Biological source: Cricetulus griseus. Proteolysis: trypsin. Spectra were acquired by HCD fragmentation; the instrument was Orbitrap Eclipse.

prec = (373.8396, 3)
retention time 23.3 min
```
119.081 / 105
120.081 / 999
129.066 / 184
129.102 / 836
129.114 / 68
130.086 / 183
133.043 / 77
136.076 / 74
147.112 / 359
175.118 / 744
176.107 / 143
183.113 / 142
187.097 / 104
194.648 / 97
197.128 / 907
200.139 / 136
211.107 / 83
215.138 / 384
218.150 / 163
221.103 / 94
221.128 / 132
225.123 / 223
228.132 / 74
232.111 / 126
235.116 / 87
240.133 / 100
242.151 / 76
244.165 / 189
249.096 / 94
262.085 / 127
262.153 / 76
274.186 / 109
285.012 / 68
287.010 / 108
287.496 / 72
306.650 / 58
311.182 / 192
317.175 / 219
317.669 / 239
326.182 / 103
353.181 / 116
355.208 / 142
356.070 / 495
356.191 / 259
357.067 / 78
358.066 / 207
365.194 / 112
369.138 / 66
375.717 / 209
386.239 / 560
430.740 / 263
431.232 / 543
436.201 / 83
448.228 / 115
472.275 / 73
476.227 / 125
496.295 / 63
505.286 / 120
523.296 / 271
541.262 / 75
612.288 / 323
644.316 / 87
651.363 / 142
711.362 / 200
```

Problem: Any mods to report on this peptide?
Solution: Yes, modified as follows: carbamidomethylation on C3 and carbamidomethylation on C6.

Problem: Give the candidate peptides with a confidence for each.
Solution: FTC(cam)VAC(cam)HPK (secure)

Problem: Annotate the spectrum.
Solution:
- 120.081: immonium F
- 129.102: y1-H2O
- 130.086: y1-NH3
- 133.043: immonium C(cam)
- 147.112: y1
- 221.128: a2
- 244.165: y2
- 306.650: y5^2
- 436.201: y7^2
- 541.262: y4
- 612.288: y5
- 711.362: y6

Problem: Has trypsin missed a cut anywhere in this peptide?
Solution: There are none.

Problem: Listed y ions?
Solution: y1, y2, y4, y5, y6 and y7.

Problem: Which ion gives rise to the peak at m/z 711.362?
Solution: Peak m/z 711.362 -> y6: the last 6 residues (VACHPK), charge 1+.